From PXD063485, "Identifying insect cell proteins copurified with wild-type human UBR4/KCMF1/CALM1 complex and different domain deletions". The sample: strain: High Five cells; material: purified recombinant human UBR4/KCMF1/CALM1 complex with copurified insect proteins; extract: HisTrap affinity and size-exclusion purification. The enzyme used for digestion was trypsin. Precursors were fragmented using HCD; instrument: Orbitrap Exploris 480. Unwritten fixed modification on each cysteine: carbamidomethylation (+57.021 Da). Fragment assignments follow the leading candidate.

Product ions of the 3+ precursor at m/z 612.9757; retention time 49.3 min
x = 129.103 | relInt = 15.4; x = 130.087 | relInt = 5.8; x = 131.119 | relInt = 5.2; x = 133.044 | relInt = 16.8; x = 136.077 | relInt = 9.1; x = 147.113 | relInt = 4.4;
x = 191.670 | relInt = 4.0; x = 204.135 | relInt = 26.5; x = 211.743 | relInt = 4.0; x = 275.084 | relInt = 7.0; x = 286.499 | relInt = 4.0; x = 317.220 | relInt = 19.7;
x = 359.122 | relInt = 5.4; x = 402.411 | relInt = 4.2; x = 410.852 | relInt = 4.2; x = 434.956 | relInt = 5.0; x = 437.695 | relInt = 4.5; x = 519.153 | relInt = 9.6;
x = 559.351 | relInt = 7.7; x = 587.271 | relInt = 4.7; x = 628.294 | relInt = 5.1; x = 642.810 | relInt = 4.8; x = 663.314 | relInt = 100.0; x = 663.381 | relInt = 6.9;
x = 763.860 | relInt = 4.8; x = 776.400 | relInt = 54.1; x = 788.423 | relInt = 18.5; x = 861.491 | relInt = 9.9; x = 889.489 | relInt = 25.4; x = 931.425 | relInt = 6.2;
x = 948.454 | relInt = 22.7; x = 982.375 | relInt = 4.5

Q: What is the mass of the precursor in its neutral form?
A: Evaluating 3 × (m/z − 1.00728) gives 1835.905 Da.

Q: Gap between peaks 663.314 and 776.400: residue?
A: Here the gap is 113.086, a match for leucine or isoleucine (L/I) with its residue mass of 113.084.

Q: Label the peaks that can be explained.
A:
147.113 → y1
204.135 → y2
317.220 → y3
559.351 → y5
788.423 → y7
948.454 → y8
663.314 → b5
776.400 → b6
889.489 → b7
129.103 → y1-H2O
130.087 → y1-NH3
931.425 → y8-NH3
861.491 → a7
275.084 → int. CN
359.122 → int. NDE
519.153 → int. CNDE
133.044 → imm. C(cam)
136.077 → imm. Y

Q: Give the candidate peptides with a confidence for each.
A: YRDIDILCNDELLGK
Posterior probability: 99%
Other possibilities: none close

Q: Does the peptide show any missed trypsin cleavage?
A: 1, C-terminal to R2.

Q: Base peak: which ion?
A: The identity of the m/z 663.314 peak is b5: the first 5 residues (YRDID), charge 1+.

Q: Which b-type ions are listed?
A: b5, b6 and b7.

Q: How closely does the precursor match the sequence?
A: Theoretical m/z 612.9769; mass error -1.9 ppm.